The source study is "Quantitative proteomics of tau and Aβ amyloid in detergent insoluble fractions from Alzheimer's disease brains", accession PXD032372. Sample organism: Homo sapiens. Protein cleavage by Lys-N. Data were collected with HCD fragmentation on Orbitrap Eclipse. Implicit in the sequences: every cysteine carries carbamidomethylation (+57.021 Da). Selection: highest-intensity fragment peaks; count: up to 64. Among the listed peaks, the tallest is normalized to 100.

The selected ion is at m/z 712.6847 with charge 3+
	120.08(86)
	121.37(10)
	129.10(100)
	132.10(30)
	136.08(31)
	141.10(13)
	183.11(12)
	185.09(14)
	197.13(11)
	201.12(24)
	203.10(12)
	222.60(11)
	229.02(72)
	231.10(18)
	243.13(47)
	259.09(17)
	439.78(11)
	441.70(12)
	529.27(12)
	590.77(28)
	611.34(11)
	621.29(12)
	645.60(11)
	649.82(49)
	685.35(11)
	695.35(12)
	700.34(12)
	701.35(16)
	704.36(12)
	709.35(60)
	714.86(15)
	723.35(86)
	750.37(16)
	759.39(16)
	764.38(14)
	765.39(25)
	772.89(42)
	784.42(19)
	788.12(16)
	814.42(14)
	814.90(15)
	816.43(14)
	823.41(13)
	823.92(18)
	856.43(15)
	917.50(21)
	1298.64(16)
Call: KIVDRIDNDGDGFVTTEEL
Reliability: probable
Other candidates: none
PTMs: none
Mass error: -2.8 ppm
Share of listed intensity explained: 37%
Cleavages seen: 5 of 18
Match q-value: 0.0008
Source protein: Reticulocalbin-1 (RCN1, Q15293)
Location: 86-104
Taxon: Homo sapiens
Observed mass: 2135.032 Da
Fragment ions:
- 132.10: y1
- 1298.64: b12
- 649.82: b12^2
- 723.35: b13^2
- 772.89: b14^2
- 823.41: b15^2
- 243.13: y2-H2O
- 764.38: b14-NH3^2
- 814.42: b15-H2O^2
- 814.90: b15-NH3^2
- 120.08: imm F
- 823.92: b15^2 isotope